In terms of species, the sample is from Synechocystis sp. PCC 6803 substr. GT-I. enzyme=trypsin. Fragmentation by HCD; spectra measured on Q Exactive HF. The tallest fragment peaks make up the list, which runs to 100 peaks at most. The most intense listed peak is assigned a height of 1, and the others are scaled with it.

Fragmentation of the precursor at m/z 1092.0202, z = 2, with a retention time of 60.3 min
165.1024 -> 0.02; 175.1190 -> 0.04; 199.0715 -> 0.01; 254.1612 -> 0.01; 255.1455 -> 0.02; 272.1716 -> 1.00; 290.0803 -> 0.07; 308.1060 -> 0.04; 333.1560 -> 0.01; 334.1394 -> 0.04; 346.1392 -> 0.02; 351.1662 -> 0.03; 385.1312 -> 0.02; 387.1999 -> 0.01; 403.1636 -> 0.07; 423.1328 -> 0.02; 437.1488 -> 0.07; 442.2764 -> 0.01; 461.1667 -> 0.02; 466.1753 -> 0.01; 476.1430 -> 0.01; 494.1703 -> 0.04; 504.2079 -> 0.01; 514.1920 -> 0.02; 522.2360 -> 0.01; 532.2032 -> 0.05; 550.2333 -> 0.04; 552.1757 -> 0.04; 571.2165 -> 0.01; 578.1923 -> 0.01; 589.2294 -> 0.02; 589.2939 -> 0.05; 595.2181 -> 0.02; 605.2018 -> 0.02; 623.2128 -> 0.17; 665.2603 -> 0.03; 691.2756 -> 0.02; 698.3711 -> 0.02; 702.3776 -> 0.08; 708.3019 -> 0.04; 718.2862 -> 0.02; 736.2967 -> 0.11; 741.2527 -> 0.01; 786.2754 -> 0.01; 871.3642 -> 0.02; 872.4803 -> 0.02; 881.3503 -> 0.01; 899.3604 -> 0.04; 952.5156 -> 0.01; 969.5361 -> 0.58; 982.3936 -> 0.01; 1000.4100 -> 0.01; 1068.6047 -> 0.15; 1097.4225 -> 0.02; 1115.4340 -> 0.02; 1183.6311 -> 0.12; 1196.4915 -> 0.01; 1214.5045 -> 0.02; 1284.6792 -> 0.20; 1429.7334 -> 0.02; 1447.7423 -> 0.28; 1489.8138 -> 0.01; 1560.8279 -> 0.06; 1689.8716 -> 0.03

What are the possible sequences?
ADFC(cam)EIYTDVPGILTTDPR
Conf.: 0.99
Competing matches: none

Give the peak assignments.
175.12,y1
272.17,y2
387.20,y3
589.29,y5
702.38,y6
872.48,y8
969.54,y9
1068.60,y10
1183.63,y11
1284.68,y12
1447.74,y13
1560.83,y14
1689.87,y15
334.14,b3
494.17,b4
623.21,b5
736.30,b6
899.36,b7
1000.41,b8
1115.43,b9
1214.50,b10
254.16,y2-H2O
255.15,y2-NH3
952.52,y9-NH3
1429.73,y13-H2O
605.20,b5-H2O
718.29,b6-H2O
881.35,b7-H2O
982.39,b8-H2O
1097.42,b9-H2O
1196.49,b10-H2O
466.18,a4
595.22,a5
708.30,a6
871.36,a7
290.08,C(cam)E internal
308.11,FC(cam) internal
403.16,C(cam)EI internal
423.13,DFC(cam) internal
437.15,FC(cam)E internal
550.23,FC(cam)EI internal
552.18,DFC(cam)E internal

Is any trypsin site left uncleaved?
Missed cleavages: none.